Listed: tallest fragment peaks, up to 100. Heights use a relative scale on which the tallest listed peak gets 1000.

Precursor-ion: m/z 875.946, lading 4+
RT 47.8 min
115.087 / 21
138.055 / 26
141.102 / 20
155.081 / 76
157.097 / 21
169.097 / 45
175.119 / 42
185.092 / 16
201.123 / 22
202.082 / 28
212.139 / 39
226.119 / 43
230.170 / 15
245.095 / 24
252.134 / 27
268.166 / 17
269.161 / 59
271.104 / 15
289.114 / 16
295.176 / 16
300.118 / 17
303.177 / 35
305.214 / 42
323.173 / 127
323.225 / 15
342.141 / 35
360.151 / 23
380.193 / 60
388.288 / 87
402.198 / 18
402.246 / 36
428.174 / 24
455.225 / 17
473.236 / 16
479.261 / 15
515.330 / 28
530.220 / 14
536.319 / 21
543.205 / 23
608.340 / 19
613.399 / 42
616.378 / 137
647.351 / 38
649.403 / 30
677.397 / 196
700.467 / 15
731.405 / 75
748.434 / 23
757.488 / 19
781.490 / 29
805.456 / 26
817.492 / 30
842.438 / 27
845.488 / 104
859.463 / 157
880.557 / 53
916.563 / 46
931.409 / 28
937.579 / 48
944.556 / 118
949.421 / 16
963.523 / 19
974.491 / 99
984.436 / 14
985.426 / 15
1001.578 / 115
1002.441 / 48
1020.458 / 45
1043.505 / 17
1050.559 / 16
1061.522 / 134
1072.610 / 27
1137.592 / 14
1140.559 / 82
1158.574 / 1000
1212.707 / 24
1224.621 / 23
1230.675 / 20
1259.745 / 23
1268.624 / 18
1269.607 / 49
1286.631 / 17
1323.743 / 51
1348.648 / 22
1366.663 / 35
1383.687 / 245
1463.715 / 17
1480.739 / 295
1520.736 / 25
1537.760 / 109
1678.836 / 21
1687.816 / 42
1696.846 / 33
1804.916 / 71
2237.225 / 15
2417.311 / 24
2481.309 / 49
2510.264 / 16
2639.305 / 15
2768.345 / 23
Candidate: ISNSASSSGTGAPM[+15.9949]K[+304.2071]PAVGPPQPSDQDTLVQR
Reliability: favoured, 80%
Alternatives: ISNSASSSGTGAP[+15.9949]MK[+304.2071]PAVGPPQPSDQDTLVQR - outside chance, 20%
Protein: PDZ and LIM domain protein 5 (Pdlim5, Q62920)
Species: Rattus norvegicus
Fragment assignments, assuming the first: {"internal-AP-28": 141.102, "internal-GP": 155.081, "internal-VG": 157.097, "internal-AP": 169.097, "y1": 175.119, "internal-PS": 185.092, "b2": 201.123, "internal-SN": 202.082, "internal-PQ": 226.119, "internal-PM[+15.9949]": 245.095, "internal-GPP": 252.134, "internal-PAV": 268.166, "internal-SNS-18": 271.104, "internal-SNS": 289.114, "internal-PSD": 300.118, "y2": 303.177, "whole tag": 305.214, "internal-PPQ": 323.173, "internal-SNSA": 360.151, "internal-GPPQ": 380.193, "b4": 402.198, "y3": 402.246, "b5-18": 455.225, "b5": 473.236, "y4": 515.330, "internal-PSDQD": 543.205, "y5": 616.378, "internal-PM[+15.9949]K[+304.2071]": 677.397, "internal-K[+304.2071]PAV": 700.467, "y6": 731.405, "internal-APM[+15.9949]K[+304.2071]": 748.434, "y7-17": 842.438, "internal-PM[+15.9949]K[+304.2071]PA": 845.488, "y7": 859.463, "b11-18": 931.409, "internal-PM[+15.9949]K[+304.2071]PAV": 944.556, "b11": 949.421, "y8": 974.491, "b12-18": 1002.441, "b12": 1020.458, "y9-18": 1043.505, "y9": 1061.522, "y10-18": 1140.559, "y10": 1158.574, "y11-18": 1268.624, "y11-17": 1269.607, "y11": 1286.631, "y12-17": 1366.663, "y12": 1383.687, "y13-17": 1463.715, "y13": 1480.739, "y14-17": 1520.736, "y14": 1537.760, "b15-18": 1678.836, "b15": 1696.846, "y17": 1804.916, "y18": 2237.225, "y20-64": 2417.311, "y20": 2481.309, "b24-17": 2510.264}

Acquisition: Sample source (organism): Rattus norvegicus. Proteolysis was carried out with trypsin. Mass spectrometer used: Q Exactive HF.